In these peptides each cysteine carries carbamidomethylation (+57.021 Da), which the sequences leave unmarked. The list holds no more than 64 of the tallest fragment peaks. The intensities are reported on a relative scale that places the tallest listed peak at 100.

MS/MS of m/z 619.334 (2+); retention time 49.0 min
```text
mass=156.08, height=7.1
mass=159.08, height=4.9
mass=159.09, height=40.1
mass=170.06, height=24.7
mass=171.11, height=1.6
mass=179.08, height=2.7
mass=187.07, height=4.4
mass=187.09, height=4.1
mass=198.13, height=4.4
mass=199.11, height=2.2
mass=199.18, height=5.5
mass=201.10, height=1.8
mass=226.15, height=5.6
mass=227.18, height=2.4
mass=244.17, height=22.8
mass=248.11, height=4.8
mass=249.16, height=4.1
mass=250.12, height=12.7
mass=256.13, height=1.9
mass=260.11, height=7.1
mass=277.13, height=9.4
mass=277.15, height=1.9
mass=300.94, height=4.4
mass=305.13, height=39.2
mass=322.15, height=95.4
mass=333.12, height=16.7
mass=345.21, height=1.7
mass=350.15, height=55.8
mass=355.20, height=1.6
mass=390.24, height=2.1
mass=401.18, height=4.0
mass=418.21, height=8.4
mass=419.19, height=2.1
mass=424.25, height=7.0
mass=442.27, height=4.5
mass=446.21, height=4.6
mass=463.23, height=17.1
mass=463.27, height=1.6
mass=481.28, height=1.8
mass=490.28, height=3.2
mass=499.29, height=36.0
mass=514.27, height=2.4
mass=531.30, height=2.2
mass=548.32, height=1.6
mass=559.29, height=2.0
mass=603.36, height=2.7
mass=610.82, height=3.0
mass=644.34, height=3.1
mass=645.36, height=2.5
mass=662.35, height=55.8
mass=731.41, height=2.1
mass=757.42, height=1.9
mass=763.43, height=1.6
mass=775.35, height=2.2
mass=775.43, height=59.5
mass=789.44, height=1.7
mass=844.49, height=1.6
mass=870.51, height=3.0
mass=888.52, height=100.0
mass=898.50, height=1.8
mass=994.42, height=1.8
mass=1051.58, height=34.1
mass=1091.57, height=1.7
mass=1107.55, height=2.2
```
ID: WYIIYGPTPK
Confidence in the match: 99%
Mods: none
Monoisotopic mass: 1236.6543 Da
Matched intensity: 74%
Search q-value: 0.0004
Precursor neutral mass: 1236.653 Da
Order not fixed by the main ion series: P9-K10
Peak identities:
W immonium	159.09
int. PT-CO	171.11
int. PT	199.11
int. II-CO	199.18
y2-H2O	226.15
int. II	227.18
y2	244.17
int. YI-CO	249.16
int. GPT	256.13
int. YI	277.15
a2	322.15
y3	345.21
b2	350.15
int. YII	390.24
int. YGPT	419.19
y4-H2O	424.25
y4	442.27
b3	463.23
y5-H2O	481.28
y5	499.29
p-NH3(2+)	610.82
y6-H2O	644.34
y6	662.35
y7-H2O	757.42
y7	775.43
y8-H2O	870.51
y8	888.52
y9	1051.58

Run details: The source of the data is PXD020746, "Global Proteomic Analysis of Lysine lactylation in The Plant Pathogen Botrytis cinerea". Conditions of this sample: organism: Botrytis cinerea; strain: B05.10; material: mycelium; genotype: wild type; medium: YEPD; extract: anti-lactyllysine enriched tryptic peptides. Proteins were subjected to digestion with trypsin. The mass spectrometer used was Q Exactive HF, with HCD as the fragmentation method.